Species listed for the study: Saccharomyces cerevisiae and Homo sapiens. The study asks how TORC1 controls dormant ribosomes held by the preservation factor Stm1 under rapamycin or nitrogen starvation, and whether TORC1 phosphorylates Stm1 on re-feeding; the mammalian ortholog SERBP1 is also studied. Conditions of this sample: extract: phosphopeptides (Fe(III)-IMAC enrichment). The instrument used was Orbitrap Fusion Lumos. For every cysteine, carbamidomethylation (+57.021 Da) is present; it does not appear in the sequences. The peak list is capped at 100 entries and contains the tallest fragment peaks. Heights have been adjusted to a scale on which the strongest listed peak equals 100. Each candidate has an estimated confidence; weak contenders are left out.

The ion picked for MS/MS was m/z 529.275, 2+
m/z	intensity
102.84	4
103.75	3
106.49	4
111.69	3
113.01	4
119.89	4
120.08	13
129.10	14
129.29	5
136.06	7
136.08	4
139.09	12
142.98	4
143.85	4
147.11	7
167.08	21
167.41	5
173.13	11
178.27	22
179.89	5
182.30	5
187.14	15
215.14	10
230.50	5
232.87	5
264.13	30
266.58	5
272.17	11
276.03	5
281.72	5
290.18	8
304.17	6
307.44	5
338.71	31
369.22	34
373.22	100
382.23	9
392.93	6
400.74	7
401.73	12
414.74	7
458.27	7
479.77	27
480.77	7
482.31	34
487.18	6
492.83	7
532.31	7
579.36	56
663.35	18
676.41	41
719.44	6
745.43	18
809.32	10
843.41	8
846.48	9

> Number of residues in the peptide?
9 residues.

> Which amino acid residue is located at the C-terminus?
That is arginine (R).

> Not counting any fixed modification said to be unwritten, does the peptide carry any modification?
Yes - phosphorylation on S3.

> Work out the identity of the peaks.
y2: 272.17
y3: 369.22
y4: 482.31
y5: 579.36
y5^2+: 290.18
y6: 676.41
y6^2+: 338.71
y7: 843.41
b2: 215.14
y7-H3PO4: 745.43
y7-H3PO4^2+: 373.22
y8-H3PO4: 846.48
a2: 187.14

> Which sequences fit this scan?
ITS(+79.97)PPLPPR (0.99)

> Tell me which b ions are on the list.
b2.

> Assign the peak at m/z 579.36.
The peak at m/z 579.36 comes from y5, that is, the last 5 residues (PLPPR), charge 1+.

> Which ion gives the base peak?
Ion y7-H3PO4^2+ is the peak at m/z 373.22: the last 7 residues (SPPLPPR), charge 2+ after loss of phosphoric acid.